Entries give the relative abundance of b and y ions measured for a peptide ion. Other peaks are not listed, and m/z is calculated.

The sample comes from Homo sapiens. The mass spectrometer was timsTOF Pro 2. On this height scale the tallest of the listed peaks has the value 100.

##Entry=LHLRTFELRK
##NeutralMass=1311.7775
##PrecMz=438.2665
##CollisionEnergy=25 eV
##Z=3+
384.729=53 (b6^2)
416.298=52 (y3)
475.283=61 (y7^2)
531.825=100 (y8^2)
545.341=49 (y4)
600.354=61 (y9^2)
621.383=26 (b5)
692.409=30 (y5)
793.457=32 (y6)
897.494=39 (b7)
END

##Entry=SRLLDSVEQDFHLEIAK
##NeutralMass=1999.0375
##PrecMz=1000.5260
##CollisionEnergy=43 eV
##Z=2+
573.361=82 (y5)
585.336=68 (b5)
900.479=100 (b8)
1143.564=79 (b10)
1290.632=74 (b11)
1415.717=32 (y12)
1540.775=62 (b13)
END

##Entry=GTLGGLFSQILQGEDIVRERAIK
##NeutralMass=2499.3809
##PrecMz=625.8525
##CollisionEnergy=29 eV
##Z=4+
260.197=4 (y2)
272.160=10 (b3)
329.182=11 (b4)
386.203=11 (b5)
487.335=5 (y4)
492.819=4 (y8^2)
499.287=11 (b6)
550.333=19 (y9^2)
614.854=15 (y10^2)
616.378=6 (y5)
643.365=52 (y11^2)
646.356=6 (b7)
707.394=93 (y12^2)
733.388=8 (b8)
763.936=100 (y13^2)
820.478=54 (y14^2)
861.446=26 (b9)
884.507=17 (y15^2)
928.023=22 (y16^2)
974.531=25 (b10)
984.631=6 (y8)
1001.558=14 (y17^2)
1058.100=11 (y18^2)
1086.610=9 (y19^2)
1087.615=10 (b11)
1099.658=9 (y9)
1516.764=2 (b15)
END

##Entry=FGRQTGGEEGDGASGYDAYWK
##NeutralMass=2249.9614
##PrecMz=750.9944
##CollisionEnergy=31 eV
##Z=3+
417.199=50 (b8^2)
481.720=55 (b9^2)
495.222=39 (y8^2)
496.255=39 (y3)
559.251=61 (y10^2)
567.293=22 (y4)
567.744=89 (b11^2)
590.305=35 (b5)
596.255=53 (b12^2)
616.765=45 (y11^2)
631.773=41 (b13^2)
645.275=42 (y12^2)
647.326=57 (b6)
675.289=53 (b14^2)
682.320=45 (y5)
703.800=42 (b15^2)
704.347=34 (b7)
831.339=50 (y16^2)
833.390=18 (b8)
842.845=5 (b17^2)
845.383=40 (y6)
878.364=26 (b18^2)
902.404=50 (y7)
959.896=57 (b19^2)
989.436=100 (y8)
1019.454=29 (b10)
1052.935=44 (b20^2)
1060.473=32 (y9)
1117.495=53 (y10)
1134.481=30 (b11)
1191.503=36 (b12)
1232.522=18 (y11)
1289.543=36 (y12)
1349.572=12 (b14)
END

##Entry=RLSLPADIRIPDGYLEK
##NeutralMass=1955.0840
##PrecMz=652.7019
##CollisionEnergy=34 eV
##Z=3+
511.809=56 (b9^2)
602.340=83 (y10^2)
609.324=48 (y5)
674.391=100 (b12^2)
702.902=62 (b13^2)
753.425=82 (b7)
784.433=96 (b14^2)
840.975=70 (b15^2)
905.497=61 (b16^2)
934.488=48 (y8)
END

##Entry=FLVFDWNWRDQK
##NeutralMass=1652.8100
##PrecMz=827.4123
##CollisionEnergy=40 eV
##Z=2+
261.160=63 (b2)
275.171=45 (y2)
360.228=100 (b3)
507.297=37 (b4)
546.299=27 (y4)
622.324=28 (b5)
732.379=25 (y5)
846.422=35 (y6)
1032.501=36 (y7)
1147.528=29 (y8)
1294.596=35 (y9)
1379.653=30 (b10)
1393.665=40 (y10)
END

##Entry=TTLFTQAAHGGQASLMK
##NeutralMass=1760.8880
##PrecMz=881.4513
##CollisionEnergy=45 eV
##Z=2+
478.269=50 (y4)
549.307=100 (y5)
677.365=93 (y6)
692.361=49 (b6)
734.387=18 (y7)
763.398=42 (b7)
791.408=93 (y8)
928.467=29 (y9)
999.504=44 (y10)
1070.541=34 (y11)
1299.647=34 (y13)
END

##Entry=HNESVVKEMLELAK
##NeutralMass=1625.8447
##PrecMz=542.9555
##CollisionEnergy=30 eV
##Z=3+
218.150=80 (y2)
252.109=51 (b2)
331.234=57 (y3)
381.152=59 (b3)
397.711=42 (b7^2)
460.277=49 (y4)
462.233=62 (b8^2)
468.184=64 (b4)
481.273=55 (y8^2)
530.807=53 (y9^2)
567.252=71 (b5)
573.361=58 (y5)
584.295=54 (b10^2)
623.857=19 (y11^2)
648.816=33 (b11^2)
666.321=67 (b6)
688.379=47 (y12^2)
704.401=53 (y6)
705.358=55 (b12^2)
740.877=14 (b13^2)
745.400=77 (y13^2)
833.444=100 (y7)
923.458=30 (b8)
961.539=34 (y8)
1060.607=28 (y9)
1296.625=41 (b11)
END